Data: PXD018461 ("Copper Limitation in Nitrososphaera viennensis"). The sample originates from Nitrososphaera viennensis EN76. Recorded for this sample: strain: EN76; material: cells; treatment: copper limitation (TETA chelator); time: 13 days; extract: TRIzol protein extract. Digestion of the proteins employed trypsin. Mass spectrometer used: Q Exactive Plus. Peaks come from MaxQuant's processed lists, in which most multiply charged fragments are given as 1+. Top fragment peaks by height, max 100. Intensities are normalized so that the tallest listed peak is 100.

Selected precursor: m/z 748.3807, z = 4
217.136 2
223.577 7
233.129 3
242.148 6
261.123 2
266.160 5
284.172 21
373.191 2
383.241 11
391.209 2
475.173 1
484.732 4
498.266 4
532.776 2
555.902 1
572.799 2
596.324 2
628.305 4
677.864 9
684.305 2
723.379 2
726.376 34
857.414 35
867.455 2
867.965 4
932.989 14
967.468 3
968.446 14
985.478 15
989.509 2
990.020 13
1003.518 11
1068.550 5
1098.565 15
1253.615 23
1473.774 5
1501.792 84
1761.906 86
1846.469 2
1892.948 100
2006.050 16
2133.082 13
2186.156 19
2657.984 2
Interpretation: FSRPVAGESGRPLFPYMLQMVEDVHK
Certainty: 90%
Modifications: none; Bonds covered: 12 of 25; Protein match: Putative dihydroorotate dehydrogenase (NVIE_028390, A0A060HNR5); Location: 319-344; Taxon: Nitrososphaera viennensis; Order taken from the database: F1-R3, P4-R11, P12-L13, P15-Y16, V21-E22, H25-K26
Fragment matches:
  233.13 internal PY-28
  242.15 internal LQ
  261.12 internal PY
  266.16 y2-18
  284.17 y2
  373.19 internal MLQ
  383.24 y3
  391.21 b3
  484.73 y8-17^2+
  498.27 y4
  572.80 b11^2+
  677.86 b13^2+
  726.38 y6
  857.41 y7
  967.47 y8-18
  968.45 y8-17
  985.48 y8
  1003.52 b18^2+
  1098.57 y9
  1501.79 b14
  1761.91 b16
  1892.95 b17
  2006.05 b18